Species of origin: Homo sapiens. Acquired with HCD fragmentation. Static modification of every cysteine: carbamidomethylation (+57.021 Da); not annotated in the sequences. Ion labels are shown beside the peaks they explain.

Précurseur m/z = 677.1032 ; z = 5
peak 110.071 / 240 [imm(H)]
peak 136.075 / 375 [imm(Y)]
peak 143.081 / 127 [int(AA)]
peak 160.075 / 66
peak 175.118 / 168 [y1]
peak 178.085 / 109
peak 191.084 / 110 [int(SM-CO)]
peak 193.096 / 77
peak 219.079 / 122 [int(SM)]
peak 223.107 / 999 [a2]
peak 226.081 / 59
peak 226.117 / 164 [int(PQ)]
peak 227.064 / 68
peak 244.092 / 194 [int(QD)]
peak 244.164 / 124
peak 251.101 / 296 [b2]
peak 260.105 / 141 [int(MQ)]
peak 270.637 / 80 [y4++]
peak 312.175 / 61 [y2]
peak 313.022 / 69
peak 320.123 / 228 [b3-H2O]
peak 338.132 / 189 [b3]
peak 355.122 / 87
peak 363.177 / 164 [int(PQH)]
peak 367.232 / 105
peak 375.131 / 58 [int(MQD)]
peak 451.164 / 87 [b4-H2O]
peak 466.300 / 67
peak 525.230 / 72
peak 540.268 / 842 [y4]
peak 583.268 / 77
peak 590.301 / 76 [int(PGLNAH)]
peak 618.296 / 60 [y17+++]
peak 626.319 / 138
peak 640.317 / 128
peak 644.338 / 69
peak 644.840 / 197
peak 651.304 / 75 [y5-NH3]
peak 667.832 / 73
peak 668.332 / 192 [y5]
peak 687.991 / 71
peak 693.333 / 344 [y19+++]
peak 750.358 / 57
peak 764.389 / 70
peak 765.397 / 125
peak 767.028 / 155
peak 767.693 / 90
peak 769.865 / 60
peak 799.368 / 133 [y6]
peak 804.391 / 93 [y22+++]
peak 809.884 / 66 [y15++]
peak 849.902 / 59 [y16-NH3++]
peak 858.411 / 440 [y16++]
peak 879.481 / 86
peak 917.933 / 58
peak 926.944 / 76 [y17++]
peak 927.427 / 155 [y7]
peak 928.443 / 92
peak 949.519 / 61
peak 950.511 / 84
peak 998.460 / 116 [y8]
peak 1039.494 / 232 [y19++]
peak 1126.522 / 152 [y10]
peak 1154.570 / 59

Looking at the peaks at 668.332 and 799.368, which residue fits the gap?
The gap is 131.036, which matches methionine (M), residue mass 131.040.

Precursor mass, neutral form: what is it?
First m/z − 1.00728, then × 5: 3380.480 Da.

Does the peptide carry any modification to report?
No, there is none to report.

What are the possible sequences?
SYSMMQDQLGYPQHPGLNAHGAAQMQPMHR
Probability correct: 0.99

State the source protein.
Transcription factor SOX-2 (SOX2, P48431), residues 170 to 199.

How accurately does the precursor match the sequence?
Calc. m/z 677.1085, error -7.8 ppm.